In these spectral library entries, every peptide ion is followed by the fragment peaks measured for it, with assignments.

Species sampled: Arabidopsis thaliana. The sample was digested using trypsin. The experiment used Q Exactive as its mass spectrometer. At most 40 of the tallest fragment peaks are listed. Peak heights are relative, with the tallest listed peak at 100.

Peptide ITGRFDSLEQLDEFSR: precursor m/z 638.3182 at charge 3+
134.993 14
159.113 13
160.043 19
167.019 31
173.128 43
176.019 25
178.053 100
195.014 11
201.123 12
210.025 75
240.097 14
260.040 23
385.711 22
409.220 13 y3
429.161 12
431.743 16
459.267 16
538.262 34 y4
542.245 18
558.336 18
641.308 25
653.288 53 y5
673.363 13
690.353 12 b6
740.388 17
766.371 39 y6
770.417 36
777.391 26 b7
857.447 30
862.479 16 a8
877.402 14 y7-NH3
890.472 30 b8
891.909 11 y15-NH3 2+
894.432 17 y7
900.435 15 y15 2+
956.515 16
1019.514 29 b9
1023.477 14 y8
1055.585 15
1147.584 15 b10
Match confidence: 99%

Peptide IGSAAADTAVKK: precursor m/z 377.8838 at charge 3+
84.081 14 imm K-NH3
85.102 4
86.097 100 imm L/I
88.040 4 imm D
99.056 4
105.034 3
110.071 9
115.087 7 internal AA-CO
117.066 5 internal GS-CO
129.102 23 y1-H2O
130.087 5 y1-NH3
131.081 9 internal SA-CO
143.081 5 internal AA
143.118 5 a2
145.061 6 internal GS
147.113 7 y1
153.066 4
159.077 9 internal SA
171.113 9 b2
198.087 18 internal GSA-H2O
216.097 10 internal GSA
230.115 4 internal SAA
251.992 5
259.141 4
265.963 4
269.125 4
275.207 12 y2
287.136 6 internal GSAA
366.717 4 y7 2+
374.276 6 y3
402.235 6 y8 2+
437.754 7 y9 2+
445.315 4 y4
509.778 7 y11 2+
546.360 9 y5
661.386 11 y6
732.427 22 y7
803.463 17 y8
804.456 4
874.489 5 y9
Match confidence: 99%

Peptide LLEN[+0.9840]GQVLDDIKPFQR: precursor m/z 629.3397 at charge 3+
159.113 18
175.119 9 y1
176.020 5
178.053 21
186.087 6 internal GQ
199.181 100 a2
200.139 7 internal QV-CO
210.026 16
215.139 9 internal LE-CO
227.175 34 b2
228.134 6 internal QV
243.135 7 internal LE
283.104 9
284.088 5
301.114 33 internal N[+0.9840]GQ
344.145 5 internal LDD
400.183 10 internal N[+0.9840]GQV
412.146 26
430.159 5 internal EN[+0.9840]GQ
466.194 8
483.221 8
501.230 5
509.771 7 y8 2+
511.215 13
547.299 89 y4
566.313 14 y9 2+
615.848 14 y10 2+
624.298 5
671.362 5 y11-NH3 2+
675.394 26 y5
708.388 20 y12 2+
757.390 5 y13-NH3 2+
765.899 23 y13 2+
788.478 25 y6
821.418 18 y14-H2O 2+
830.419 23 y14 2+
903.504 22 y7
1018.533 43 y8
1131.615 44 y9
1230.686 15 y10
Match confidence: 99%